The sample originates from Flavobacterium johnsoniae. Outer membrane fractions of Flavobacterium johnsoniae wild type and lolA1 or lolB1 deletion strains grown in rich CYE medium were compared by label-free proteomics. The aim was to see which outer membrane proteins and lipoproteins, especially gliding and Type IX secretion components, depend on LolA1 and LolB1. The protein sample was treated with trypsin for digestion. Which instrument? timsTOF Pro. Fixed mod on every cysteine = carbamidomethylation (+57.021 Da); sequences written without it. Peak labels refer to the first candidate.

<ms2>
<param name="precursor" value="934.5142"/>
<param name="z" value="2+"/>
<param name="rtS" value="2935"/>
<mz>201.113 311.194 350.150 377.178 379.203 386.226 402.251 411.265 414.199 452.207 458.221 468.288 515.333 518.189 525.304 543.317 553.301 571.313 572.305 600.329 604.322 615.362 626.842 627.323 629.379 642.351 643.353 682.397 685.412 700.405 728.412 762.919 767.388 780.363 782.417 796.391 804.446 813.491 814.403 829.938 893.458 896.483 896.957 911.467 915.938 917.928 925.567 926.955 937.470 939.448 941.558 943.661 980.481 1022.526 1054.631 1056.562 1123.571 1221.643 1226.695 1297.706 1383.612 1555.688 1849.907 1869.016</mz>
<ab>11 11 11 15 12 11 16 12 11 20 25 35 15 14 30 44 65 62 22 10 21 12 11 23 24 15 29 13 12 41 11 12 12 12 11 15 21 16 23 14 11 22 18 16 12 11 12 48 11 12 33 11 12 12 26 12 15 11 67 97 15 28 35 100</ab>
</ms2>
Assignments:
| m/z | ion |
|---|---|
| 402.25 | y3 |
| 414.20 | int. GDLQ |
| 458.22 | b4 |
| 515.33 | y4 |
| 543.32 | a5 |
| 553.30 | b5-H2O |
| 571.31 | b5 |
| 629.38 | y5 |
| 642.35 | b6 |
| 700.41 | y6 |
| 762.92 | y14(2+) |
| 796.39 | b8-H2O |
| 804.45 | y15-H2O(2+) |
| 813.49 | y7 |
| 814.40 | b8 |
| 941.56 | y8 |
| 1054.63 | y9 |
| 1221.64 | b12-H2O |
| 1226.70 | y11 |
| 1297.71 | y12 |
Call: ELTNLAGDLQIANLQVR
Conf.: 99%
Formula: C80H138N24O27
Precursor mass error: -1.3 ppm
Cleavages seen: 11 of 16
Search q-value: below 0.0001
Measured neutral mass: 1867.014 Da
Order taken from the database: E1-T3, G7-D8, Q15-R17